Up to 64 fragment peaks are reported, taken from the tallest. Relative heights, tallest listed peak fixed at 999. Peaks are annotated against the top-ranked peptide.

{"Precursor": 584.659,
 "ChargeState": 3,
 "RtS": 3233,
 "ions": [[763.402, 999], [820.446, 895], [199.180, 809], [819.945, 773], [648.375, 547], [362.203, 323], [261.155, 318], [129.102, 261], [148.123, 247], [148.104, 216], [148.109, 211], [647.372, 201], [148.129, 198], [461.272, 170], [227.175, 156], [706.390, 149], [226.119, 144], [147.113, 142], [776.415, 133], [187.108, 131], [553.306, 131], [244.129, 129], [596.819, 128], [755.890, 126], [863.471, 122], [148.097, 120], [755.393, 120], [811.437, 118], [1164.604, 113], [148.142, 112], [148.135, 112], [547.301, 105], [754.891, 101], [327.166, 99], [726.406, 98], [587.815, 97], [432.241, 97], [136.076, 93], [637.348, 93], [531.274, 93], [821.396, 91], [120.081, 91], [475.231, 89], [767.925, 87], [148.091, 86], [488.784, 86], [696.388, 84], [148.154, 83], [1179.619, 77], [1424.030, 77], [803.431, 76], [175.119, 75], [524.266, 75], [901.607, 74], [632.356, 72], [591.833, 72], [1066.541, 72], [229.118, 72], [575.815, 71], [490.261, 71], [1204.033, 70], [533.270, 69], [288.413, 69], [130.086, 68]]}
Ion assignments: 147.113 (y1) | 261.155 (y2) | 362.203 (y3) | 461.272 (y4) | 647.372 (y6) | 776.415 (y7) | 591.833 (y10++) | 648.375 (y11++) | 763.402 (y13++) | 819.945 (y14++) | 227.175 (b2) | 863.471 (b7) | 432.241 (b7++) | 488.784 (b8++) | 553.306 (b9++) | 596.819 (b10++) | 803.431 (b14++) | 129.102 (y1-H2O) | 130.086 (y1-NH3) | 244.129 (y2-NH3) | 754.891 (y13-NH3++) | 811.437 (y14-NH3++) | 587.815 (b10-H2O++) | 637.348 (b11-H2O++) | 199.180 (a2) | 187.108 (internal SV) | 229.118 (internal LD) | 755.393 (y13-NH3++ M+1) | 755.890 (y13-NH3++ M+2) | 820.446 (y14++ M+1)
Proposed peptide: ILDDLRHLESVVTNK
Match confidence: high
Modified residues: none
Elemental formula: C76H130N22O25
Calculated mass: 1750.9577 Da
Bond coverage: 12 of 14
Protein: UPF0325 protein YaeH (yaeH, P62769)
Species: Escherichia coli
Observed mass: 1750.955 Da

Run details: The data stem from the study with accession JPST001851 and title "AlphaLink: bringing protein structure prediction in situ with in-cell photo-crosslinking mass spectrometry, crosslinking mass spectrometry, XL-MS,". Organism(s): Escherichia coli. Sample conditions: run type: fraction series; strain: K12; material: cells; treatment: photo-leucine labelling and in-cell UV crosslinking; dose: 0.75 mM photo-leucine; time: 22 h growth; medium: M9 minimal medium with 0.2% glucose; extract: membrane fraction, crosslinked peptides enriched by SCX and SEC; fraction: SCX20_SEC10. The digesting enzyme was trypsin. Instrument of acquisition: Orbitrap Fusion Lumos.